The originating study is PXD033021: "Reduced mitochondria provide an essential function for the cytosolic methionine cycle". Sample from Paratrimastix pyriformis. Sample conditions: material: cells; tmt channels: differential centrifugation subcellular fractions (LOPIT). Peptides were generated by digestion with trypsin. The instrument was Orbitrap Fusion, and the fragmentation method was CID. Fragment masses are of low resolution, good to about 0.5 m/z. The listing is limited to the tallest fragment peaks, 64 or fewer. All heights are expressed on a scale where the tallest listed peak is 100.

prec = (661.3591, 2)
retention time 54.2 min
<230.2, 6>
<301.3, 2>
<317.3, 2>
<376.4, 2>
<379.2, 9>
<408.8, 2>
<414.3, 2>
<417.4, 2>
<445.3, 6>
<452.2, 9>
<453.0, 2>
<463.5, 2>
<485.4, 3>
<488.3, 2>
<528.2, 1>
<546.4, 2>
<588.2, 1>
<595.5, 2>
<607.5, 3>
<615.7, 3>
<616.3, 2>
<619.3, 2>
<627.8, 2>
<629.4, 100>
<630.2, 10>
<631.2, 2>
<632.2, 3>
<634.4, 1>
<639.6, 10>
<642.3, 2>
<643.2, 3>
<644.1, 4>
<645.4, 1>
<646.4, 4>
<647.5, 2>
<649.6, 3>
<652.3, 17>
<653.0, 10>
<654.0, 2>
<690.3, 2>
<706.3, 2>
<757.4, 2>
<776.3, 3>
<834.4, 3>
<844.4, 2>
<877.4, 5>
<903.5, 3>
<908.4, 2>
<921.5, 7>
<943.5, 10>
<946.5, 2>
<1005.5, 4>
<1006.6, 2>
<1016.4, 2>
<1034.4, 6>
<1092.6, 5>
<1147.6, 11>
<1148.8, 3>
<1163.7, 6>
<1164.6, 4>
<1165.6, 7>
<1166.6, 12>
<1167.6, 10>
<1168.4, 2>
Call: [TMT6plex]-SQTC[Carbamidomethyl]QSILR (confidence 99%)
Modifications: a TMT 6/10/11-plex tag on the N-terminus and carbamidomethylation on C4 | Theoretical neutral mass: 1320.7023 Da | Precursor error: +1.0 ppm | Bonds covered: 8 of 8 | Protein: Conserved oligomeric Golgi complex subunit 3 (PAPYR_8106, A0ABQ8UBG5) | Neutral mass: 1320.704 Da
Peak identities: b1 317.3 | a2 417.4 | b2 445.3 | y4 488.3 | b3 546.4 | y5 616.3 | p-H2O 2+ 652.3 | b4 706.3 | y6 776.3 | b5 834.4 | y7 877.4 | b6-H2O 903.5 | b6 921.5 | y8 1005.5 | y8 M+1 1006.6 | b7 1034.4 | b8 1147.6 | b8 M+1 1148.8